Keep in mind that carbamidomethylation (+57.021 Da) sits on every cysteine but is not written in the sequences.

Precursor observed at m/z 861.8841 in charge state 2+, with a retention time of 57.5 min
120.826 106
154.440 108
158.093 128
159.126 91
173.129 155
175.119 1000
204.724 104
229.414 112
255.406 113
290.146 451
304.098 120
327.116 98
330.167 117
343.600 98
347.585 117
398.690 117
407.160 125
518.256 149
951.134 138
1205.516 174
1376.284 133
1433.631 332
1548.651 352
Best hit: SLERETAECEVEDR
Estimated confidence: good, 90%
Runners-up: -
Modified residues: only the fixed ones | Calculated mass: 1721.7526 Da | Mass error: +0.6 ppm | Protein: Uncharacterized protein (LtaPh_3549900, A0A640KU21) | Position in protein: 986-999 | Organism: Leishmania tarentolae | Measured neutral mass: 1721.754 Da | Order not shown by the fragments: S1-E3, R4-E10, V11-E12
Fragment assignments: y1 (175.119) | y2 (290.146) | y4 (518.256) | b3 (330.167) | b10 (1205.516) | b12 (1433.631) | b13 (1548.651) | y1-NH3 (158.093) | a2 (173.129)

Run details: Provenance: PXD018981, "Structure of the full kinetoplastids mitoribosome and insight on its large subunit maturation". Species in the dataset: Leishmania tarentolae and Trypanosoma cruzi cruzi. The digestion used trypsin. Instrument: Q Exactive, HCD.